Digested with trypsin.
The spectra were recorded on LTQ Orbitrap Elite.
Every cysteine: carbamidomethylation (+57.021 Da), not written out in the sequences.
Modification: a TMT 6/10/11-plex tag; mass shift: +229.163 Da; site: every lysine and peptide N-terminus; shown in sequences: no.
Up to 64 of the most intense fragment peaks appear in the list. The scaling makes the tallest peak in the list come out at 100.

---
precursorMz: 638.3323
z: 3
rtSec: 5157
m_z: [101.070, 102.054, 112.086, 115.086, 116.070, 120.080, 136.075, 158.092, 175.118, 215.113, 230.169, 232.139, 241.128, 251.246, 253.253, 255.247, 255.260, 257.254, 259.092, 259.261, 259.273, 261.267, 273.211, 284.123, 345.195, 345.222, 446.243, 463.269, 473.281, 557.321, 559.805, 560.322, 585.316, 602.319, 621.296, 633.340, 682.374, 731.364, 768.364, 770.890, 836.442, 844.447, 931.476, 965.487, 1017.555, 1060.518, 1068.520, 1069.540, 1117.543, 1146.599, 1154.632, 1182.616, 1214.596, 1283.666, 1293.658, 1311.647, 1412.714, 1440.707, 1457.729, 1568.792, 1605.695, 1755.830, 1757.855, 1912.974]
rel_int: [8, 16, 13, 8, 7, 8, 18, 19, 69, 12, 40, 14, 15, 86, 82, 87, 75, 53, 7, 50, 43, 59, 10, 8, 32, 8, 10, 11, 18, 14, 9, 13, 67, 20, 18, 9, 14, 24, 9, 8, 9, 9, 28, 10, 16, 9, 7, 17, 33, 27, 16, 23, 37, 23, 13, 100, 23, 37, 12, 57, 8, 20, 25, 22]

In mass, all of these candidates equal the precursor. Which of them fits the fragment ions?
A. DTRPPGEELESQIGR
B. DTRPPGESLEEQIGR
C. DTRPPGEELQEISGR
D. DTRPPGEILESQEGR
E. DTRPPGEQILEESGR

B, namely DTRPPGESLEEQIGR.

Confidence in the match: 99%
Peak identities: {"Q immonium": 101.070, "E immonium": 102.054, "R-NH3 immonium": 112.086, "y1-NH3": 158.092, "y1": 175.118, "y2-NH3": 215.113, "whole tag": 230.169, "y2": 232.139, "int. EE": 259.092, "int. PGE": 284.123, "b1": 345.195, "y3": 345.222, "b2": 446.243, "y4": 473.281, "b3-NH3": 585.316, "y5": 602.319, "b4-NH3": 682.374, "y6": 731.364, "b6-NH3": 836.442, "y7": 844.447, "y8": 931.476, "b7-NH3": 965.487, "y9": 1060.518, "b8": 1069.540, "y10": 1117.543, "a9": 1154.632, "b9": 1182.616, "y11": 1214.596, "b10-H2O": 1293.658, "y12": 1311.647, "a11": 1412.714, "b11": 1440.707, "parent": 1912.974}
Apparently also in the isolation window: DKEGEEFPAYDR [z=3] - y5 621.296, y6 768.364, b5 1017.555, b6 1146.599